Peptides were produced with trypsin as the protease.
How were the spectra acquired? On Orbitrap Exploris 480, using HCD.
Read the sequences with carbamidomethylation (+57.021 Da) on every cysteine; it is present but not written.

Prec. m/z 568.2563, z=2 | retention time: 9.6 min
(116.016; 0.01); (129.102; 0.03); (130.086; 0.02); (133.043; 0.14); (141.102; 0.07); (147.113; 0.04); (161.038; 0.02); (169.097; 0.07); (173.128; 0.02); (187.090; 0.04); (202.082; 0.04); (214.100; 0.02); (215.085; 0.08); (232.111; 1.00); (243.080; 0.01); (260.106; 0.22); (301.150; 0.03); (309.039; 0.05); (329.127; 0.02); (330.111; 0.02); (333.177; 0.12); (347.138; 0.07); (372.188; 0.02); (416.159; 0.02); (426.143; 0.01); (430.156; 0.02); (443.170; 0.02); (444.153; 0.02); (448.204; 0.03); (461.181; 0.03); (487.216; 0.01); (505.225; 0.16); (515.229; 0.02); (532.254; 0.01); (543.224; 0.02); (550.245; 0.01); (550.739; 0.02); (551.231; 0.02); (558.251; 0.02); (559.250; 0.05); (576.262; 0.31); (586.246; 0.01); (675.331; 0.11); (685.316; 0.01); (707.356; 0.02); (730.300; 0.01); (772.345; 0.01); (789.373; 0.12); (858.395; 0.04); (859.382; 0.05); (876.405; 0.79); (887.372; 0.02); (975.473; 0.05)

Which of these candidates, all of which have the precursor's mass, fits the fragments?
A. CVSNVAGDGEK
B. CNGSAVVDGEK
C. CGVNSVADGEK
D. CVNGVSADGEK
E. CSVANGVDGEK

A
Matched b and y ions per candidate: 12 for A, 4 for B, 4 for C, 6 for D and 6 for E.

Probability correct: 99%
Assignments: {"y1 +K": 147.113, "y3 +GE": 333.177, "y4 +D": 448.204, "y5 +G": 505.225, "y6 +A": 576.262, "y7 +V": 675.331, "y8 +N": 789.373, "y9 +S": 876.405, "y10 +V": 975.473, "b2 +CV": 260.106, "b3 +S": 347.138, "b4 +N": 461.181, "y1-18": 129.102, "y1-17": 130.086, "y5-18": 487.216, "y6-18": 558.251, "y8-17": 772.345, "y9-18": 858.395, "y9-17": 859.382, "b3-18": 329.127, "b4-18": 443.170, "b4-17": 444.153, "b5-17": 543.224, "a1": 133.043, "a2": 232.111, "precursor-18^2+": 559.250, "internal SN": 202.082, "internal VSN": 301.150, "internal SNVA": 372.188}